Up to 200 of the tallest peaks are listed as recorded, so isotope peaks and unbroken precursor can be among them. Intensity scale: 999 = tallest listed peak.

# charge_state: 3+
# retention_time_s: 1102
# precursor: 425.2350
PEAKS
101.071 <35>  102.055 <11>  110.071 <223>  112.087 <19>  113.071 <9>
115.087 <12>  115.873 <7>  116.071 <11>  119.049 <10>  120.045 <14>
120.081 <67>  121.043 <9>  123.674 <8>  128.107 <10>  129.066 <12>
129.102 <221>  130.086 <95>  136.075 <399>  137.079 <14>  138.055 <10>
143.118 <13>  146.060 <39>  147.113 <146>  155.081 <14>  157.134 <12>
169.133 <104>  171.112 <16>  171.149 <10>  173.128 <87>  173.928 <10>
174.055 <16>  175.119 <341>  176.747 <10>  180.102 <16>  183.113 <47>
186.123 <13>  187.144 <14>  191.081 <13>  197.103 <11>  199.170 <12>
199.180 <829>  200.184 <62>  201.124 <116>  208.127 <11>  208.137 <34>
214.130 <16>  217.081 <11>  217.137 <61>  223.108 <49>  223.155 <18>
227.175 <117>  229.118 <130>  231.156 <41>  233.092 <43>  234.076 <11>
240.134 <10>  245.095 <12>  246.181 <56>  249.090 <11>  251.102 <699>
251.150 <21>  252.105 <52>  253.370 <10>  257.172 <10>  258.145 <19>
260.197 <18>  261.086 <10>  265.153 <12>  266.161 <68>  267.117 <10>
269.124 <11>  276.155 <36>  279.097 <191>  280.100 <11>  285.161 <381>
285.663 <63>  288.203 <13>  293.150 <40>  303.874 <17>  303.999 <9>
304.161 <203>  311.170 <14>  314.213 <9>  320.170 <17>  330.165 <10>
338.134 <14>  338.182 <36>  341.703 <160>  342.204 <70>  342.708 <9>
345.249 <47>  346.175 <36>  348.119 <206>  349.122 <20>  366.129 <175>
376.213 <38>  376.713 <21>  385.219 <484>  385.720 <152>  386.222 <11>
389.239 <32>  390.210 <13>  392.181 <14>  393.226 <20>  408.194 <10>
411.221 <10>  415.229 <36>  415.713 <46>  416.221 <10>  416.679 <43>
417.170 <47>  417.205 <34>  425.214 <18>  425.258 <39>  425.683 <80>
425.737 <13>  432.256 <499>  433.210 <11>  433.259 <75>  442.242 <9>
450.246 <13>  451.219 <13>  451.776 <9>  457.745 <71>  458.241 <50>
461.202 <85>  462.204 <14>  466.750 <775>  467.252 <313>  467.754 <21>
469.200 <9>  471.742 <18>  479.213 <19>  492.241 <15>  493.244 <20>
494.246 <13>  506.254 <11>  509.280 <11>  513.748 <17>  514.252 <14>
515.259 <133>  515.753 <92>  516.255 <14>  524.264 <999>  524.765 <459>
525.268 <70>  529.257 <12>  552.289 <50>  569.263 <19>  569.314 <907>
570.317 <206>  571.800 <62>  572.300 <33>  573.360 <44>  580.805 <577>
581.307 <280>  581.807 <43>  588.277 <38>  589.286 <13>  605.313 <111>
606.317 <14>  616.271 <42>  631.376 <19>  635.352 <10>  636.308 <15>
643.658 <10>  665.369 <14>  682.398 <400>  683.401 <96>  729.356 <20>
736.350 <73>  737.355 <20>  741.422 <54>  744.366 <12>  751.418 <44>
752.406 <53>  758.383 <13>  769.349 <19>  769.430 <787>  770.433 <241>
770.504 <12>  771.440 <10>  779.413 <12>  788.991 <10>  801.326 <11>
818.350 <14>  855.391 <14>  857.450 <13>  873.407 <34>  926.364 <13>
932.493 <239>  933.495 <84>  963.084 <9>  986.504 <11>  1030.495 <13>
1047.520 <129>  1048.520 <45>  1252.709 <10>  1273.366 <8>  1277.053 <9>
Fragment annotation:
ion	m/z
y1	175.119
y2	304.161
y3	432.256
y4	569.314
y4²⁺	285.161
y5	682.398
y5²⁺	341.703
y6	769.430
y6²⁺	385.219
y7	932.493
y7²⁺	466.750
y8	1047.520
y8²⁺	524.264
y9²⁺	580.805
b2	227.175
y3-NH3	415.229
y4-NH3	552.289
y4-H2O²⁺	276.155
y5-NH3	665.369
y6-H2O	751.418
y6-NH3	752.406
y6-H2O²⁺	376.213
y7-H2O²⁺	457.745
y8-NH3	1030.495
y8-H2O²⁺	515.259
y8-NH3²⁺	515.753
y9-H2O²⁺	571.800
a2	199.180
internal-SL-CO	173.128
internal-SL-H2O	183.113
internal-SL	201.124
internal-YS-CO	223.108
internal-LH-CO	223.155
internal-LD	229.118
internal-YS-H2O	233.092
internal-KE-H2O	240.134
internal-YS	251.102
internal-LH	251.150
internal-KE	258.145
internal-HK	266.161
internal-DY	279.097
internal-SLH-H2O	320.170
internal-SLH	338.182
internal-DYS-H2O	348.119
internal-DYS	366.129
internal-LDY	392.181
internal-LDYS	479.213
imm(E)	102.055
imm(H)	110.071
imm(R-NH3)	112.087
imm(Y)	136.075
imm(Y) isotope	137.079
a2 isotope	200.184
internal-YS isotope	252.105
internal-DY isotope	280.100
y4²⁺ isotope	285.663
y5²⁺ isotope	342.204
y5²⁺ 2nd isotope	342.708
internal-DYS-H2O isotope	349.122
y6-H2O²⁺ isotope	376.713
y6²⁺ isotope	385.720
y6²⁺ 2nd isotope	386.222
y3 isotope	433.259
y7²⁺ isotope	467.252
y7²⁺ 2nd isotope	467.754
y8-NH3²⁺ isotope	516.255
y8²⁺ isotope	524.765
y8²⁺ 2nd isotope	525.268
y4 isotope	570.317
y9-H2O²⁺ isotope	572.300
y9²⁺ isotope	581.307
y9²⁺ 2nd isotope	581.807
y5 isotope	683.401
y6 isotope	770.433
y6 2nd isotope	771.440
y7 isotope	933.495
y8 isotope	1048.520
Leading candidate: LLDYSLHKER (99%)
Modified residues: none
Elemental formula: C57H92N16O17
Precursor mass error: +0.4 ppm
Cleavages seen: 9 of 9
Protein: Protein canopy homolog 3 (CNPY3, Q9BT09)
Protein positions: 107-116
Species: Homo sapiens
Order taken from the database: none

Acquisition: Source species: Homo sapiens. Experimental condition: material: right atrium biopsy; clinical group: mitral valve regurgitation; fraction: 8. Enzyme used for proteolysis: trypsin. Mass spectrometer Q Exactive, fragmentation HCD.